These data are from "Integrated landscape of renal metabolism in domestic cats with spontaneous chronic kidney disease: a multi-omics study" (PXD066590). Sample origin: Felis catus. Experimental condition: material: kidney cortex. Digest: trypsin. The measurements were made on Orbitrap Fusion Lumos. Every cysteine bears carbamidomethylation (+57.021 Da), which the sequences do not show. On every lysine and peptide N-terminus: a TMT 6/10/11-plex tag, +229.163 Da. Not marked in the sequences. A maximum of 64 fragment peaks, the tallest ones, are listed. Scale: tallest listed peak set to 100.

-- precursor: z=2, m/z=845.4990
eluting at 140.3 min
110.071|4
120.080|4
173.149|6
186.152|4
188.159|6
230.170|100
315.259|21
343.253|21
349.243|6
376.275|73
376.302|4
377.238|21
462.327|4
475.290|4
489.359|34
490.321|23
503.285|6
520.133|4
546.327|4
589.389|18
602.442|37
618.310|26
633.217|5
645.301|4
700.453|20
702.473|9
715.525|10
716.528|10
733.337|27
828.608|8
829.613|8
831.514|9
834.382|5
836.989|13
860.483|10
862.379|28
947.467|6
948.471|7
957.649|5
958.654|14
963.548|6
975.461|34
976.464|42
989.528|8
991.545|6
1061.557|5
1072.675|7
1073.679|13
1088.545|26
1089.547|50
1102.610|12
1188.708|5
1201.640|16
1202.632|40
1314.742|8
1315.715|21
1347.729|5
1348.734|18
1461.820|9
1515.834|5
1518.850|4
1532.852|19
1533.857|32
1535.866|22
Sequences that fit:
- ICDDELILIK, probability 99%
Calculated mass: 1688.9788 Da
Backbone bonds with an ion: 9 of 9
From protein: T-complex protein 1 subunit alpha (TCP1, A0ABI7Z4U7)
Protein's organism: Felis catus
Precursor neutral mass: 1688.983 Da
Order taken from the database: none
Ion assignments:
- intact tag, 230.170
- a1, 315.259
- b1, 343.253
- y1, 376.275
- a2, 475.290
- y2, 489.359
- b2, 503.285
- internal CDDE, 520.133
- y3, 602.442
- b3, 618.310
- y4, 715.525
- b4, 733.337
- y5, 828.608
- a5, 834.382
- p-NH3²⁺, 836.989
- b5, 862.379
- a6, 947.467
- a6 iso1, 948.471
- y6, 957.649
- b6, 975.461
- y7, 1072.675
- b7, 1088.545
- b8, 1201.640
- y9, 1347.729